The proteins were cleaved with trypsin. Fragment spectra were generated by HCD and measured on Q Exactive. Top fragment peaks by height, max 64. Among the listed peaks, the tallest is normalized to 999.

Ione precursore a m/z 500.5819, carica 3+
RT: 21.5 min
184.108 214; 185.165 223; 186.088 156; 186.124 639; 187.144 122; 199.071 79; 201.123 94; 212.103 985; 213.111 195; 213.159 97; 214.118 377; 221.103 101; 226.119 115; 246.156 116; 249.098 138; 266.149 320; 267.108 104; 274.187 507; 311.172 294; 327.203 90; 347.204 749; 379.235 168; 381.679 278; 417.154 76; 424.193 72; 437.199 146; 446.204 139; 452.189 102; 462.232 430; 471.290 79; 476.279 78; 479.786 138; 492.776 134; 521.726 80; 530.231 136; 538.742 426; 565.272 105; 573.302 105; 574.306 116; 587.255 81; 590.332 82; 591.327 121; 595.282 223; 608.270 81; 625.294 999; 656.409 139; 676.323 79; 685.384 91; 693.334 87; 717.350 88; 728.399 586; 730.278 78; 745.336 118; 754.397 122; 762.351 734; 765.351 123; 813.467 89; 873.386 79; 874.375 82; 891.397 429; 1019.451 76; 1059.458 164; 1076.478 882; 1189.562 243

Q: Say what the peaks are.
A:
a2	184.108
int. VI-28	185.165
int. GQ	186.088
int. NV-28	186.124
b2	212.103
int. VI	213.159
int. NV	214.118
y2	246.156
int. EH-18	249.098
int. EH	267.108
b3	311.172
int. NVI	327.203
y3	347.204
y6^2	381.679
y7-18^2	437.199
y7^2	446.204
int. GQEH	452.189
y4	462.232
y9-17^2	530.231
y9^2	538.742
b6-18	591.327
y10^2	595.282
y5-17	608.270
y5	625.294
y12-17^2	693.334
y6	762.351
y7-18	873.386
y7-17	874.375
y7	891.397
y8	1019.451
y9-17	1059.458
y9	1076.478
y10	1189.562

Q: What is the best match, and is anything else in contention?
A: PNVIGQEHYDTAR 99%

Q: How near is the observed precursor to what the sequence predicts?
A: Compared with the calculated m/z (500.5794), the error amounts to +4.9 ppm.

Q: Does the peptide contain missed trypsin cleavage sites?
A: No, none.

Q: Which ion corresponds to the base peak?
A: It is y5 at m/z 625.294: the last 5 residues (YDTAR), charge 1+.